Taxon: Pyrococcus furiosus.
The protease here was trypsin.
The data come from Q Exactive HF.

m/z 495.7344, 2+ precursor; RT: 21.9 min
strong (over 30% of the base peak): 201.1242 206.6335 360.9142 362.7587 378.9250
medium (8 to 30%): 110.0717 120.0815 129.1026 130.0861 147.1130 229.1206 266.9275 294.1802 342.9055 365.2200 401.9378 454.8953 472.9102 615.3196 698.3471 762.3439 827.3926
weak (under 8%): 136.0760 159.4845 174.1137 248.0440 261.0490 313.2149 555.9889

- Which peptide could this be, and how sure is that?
  VEM[+15.9949]SYAFK
Reliability: high, 99%

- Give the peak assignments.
  147.11 = y1; 294.18 = y2; 365.22 = y3; 615.32 = y5; 762.34 = y6; 229.12 = b2; 129.10 = y1-H2O; 130.09 = y1-NH3; 827.39 = y7-CH4SO; 201.12 = a2; 120.08 = imm F; 136.08 = imm Y

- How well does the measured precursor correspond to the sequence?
  theoretical_mz=495.7337; error=+1.4 ppm.

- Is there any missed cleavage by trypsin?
  None.

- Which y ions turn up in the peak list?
  y1, y2, y3, y5 and y6.